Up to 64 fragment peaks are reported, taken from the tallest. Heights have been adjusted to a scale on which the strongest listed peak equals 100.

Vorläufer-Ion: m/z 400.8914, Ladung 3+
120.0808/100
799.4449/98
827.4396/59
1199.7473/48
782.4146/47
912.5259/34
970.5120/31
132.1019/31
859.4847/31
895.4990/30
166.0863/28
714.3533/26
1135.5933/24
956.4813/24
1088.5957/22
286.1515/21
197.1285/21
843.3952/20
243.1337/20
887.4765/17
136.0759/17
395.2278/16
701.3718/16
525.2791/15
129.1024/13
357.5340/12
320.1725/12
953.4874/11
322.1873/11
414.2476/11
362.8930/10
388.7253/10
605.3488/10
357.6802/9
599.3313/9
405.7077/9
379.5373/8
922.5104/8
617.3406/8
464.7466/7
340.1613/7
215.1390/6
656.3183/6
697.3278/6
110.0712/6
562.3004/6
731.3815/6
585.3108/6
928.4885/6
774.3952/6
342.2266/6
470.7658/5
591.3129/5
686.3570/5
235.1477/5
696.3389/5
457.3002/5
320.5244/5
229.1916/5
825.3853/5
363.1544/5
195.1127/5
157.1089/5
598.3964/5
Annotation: 132.1019 (y1); 243.1337 (y2-H2O); 286.1515 (b2); 357.6802 (b6(2+)); 405.7077 (b7-NH3(2+)); 414.2476 (b3); 470.7658 (b8(2+)); 585.3108 (b5); 686.3570 (a6); 696.3389 (b6-H2O); 697.3278 (b6-NH3); 714.3533 (b6); 799.4449 (a7); 827.4396 (b7); 922.5104 (b8-H2O)
Likeliest peptide: REKGNEILEL
Chance of being right: 99%
Also possible: none close
Mods: none; Molecular formula: C51H89N15O18; Precursor error: +1.1 ppm; Share of listed intensity explained: 29%; Protein: Nucleoprotein TPR (TPR, P12270); Taxon: Homo sapiens; Precursor neutral mass: 1199.652 Da; Residues the ladder does not order: R1-E2, G4-N5

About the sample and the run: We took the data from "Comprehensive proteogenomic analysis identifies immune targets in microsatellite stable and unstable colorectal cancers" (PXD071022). Sample organism: Homo sapiens. Conditions of this sample: material: primary tumor tissue (large intestine); clinical group: colorectal adenocarcinoma; extract: HLA class I peptides (W6/32 immunoprecipitation). Which protease was used? None; the peptides were measured undigested. Mass spectrometer: Orbitrap Ascend.